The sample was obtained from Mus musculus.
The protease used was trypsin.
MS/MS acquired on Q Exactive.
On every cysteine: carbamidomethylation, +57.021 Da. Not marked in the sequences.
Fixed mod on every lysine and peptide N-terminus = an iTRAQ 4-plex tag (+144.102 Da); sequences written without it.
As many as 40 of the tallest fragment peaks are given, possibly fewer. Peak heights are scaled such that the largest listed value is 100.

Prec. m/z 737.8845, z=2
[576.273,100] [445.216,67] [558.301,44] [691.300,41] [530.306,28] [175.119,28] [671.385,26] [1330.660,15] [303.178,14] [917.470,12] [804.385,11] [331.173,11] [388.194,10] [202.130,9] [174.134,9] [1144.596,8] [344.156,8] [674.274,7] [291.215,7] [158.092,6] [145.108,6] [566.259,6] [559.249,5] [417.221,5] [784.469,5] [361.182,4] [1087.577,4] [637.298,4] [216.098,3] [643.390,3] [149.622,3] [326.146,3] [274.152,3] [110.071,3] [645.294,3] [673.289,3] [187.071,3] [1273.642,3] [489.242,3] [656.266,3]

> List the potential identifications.
1) GEGGILIN(deam)SQGER	99%

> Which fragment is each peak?
175.119 [y1]; 361.182 [y3]; 489.242 [y4]; 576.273 [y5]; 691.300 [y6]; 804.385 [y7]; 917.470 [y8]; 1087.577 [y10]; 1144.596 [y11]; 1273.642 [y12]; 202.130 [b1]; 331.173 [b2]; 388.194 [b3]; 445.216 [b4]; 558.301 [b5]; 671.385 [b6]; 784.469 [b7]; 158.092 [y1-NH3]; 344.156 [y3-NH3]; 559.249 [y5-NH3]; 673.289 [y6-H2O]; 674.274 [y6-NH3]; 174.134 [a1]; 303.178 [a2]; 417.221 [a4]; 530.306 [a5]; 643.390 [a6]; 187.071 [EG internal]; 216.098 [SQ internal]; 145.108 [intact tag]

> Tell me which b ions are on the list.
b1, b2, b3, b4, b5, b6 and b7.